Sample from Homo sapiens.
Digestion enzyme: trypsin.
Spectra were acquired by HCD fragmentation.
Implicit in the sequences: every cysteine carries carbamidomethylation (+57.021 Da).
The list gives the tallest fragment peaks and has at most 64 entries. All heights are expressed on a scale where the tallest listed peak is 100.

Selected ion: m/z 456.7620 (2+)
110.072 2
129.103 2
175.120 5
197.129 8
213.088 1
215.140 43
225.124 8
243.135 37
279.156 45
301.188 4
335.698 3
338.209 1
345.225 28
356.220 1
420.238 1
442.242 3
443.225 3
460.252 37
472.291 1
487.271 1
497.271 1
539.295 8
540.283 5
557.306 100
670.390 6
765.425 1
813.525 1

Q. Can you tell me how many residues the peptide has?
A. It has 8 residues.

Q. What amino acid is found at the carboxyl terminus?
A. Arginine, R.

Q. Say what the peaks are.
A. 175.120 (y1+), 213.088 (int. PN(deam)), 215.140 (a2+), 225.124 (b2-H2O+), 243.135 (b2+), 279.156 (y5++), 335.698 (y6++), 338.209 (b3-H2O+), 345.225 (y3+), 356.220 (b3+), 442.242 (y4-H2O+), 443.225 (y4-NH3+), 460.252 (y4+), 540.283 (y5-NH3+), 557.306 (y5+), 670.390 (y6+)

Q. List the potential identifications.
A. ELLPN(deam)GLR (very strong, 99%)

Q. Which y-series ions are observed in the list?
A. y1, y3, y4, y5 and y6.